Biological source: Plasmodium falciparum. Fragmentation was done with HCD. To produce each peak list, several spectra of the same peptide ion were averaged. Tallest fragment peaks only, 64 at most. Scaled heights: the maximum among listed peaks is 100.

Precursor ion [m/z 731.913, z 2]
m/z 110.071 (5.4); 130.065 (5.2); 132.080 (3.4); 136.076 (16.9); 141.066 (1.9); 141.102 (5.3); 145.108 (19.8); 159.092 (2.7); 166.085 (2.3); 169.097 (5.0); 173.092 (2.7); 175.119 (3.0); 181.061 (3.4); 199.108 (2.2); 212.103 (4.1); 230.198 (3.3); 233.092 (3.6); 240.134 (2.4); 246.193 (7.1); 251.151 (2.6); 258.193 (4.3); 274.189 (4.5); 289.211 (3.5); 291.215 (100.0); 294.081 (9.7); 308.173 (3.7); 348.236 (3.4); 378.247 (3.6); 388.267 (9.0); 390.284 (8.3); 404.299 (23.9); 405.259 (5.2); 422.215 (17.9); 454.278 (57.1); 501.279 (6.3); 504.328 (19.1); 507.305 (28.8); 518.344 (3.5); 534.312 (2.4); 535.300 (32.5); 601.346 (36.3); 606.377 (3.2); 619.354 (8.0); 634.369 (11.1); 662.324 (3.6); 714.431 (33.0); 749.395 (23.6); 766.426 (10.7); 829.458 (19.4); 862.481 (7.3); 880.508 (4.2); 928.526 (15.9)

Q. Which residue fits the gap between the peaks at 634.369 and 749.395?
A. Measured gap 115.026 versus residue mass 115.027: a match to aspartate (D).

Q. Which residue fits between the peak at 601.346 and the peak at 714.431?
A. Gap: 113.085 | Match: leucine or isoleucine (L/I) | Residue mass: 113.084

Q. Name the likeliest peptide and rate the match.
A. [iTRAQ4plex]-YNIVDLFYK[iTRAQ4plex] [very high, 99%]

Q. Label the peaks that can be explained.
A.
- y1, 291.215
- y2, 454.278
- y3, 601.346
- y4, 714.431
- y5, 829.458
- y6, 928.526
- b1, 308.173
- b2, 422.215
- b3, 535.300
- b4, 634.369
- b5, 749.395
- b6, 862.481
- y1-NH3, 274.189
- a3, 507.305
- a4, 606.377
- immonium Y, 136.076
- intact tag, 145.108

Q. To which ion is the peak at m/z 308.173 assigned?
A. m/z 308.173: b1, the first residue (Y), charge 1+.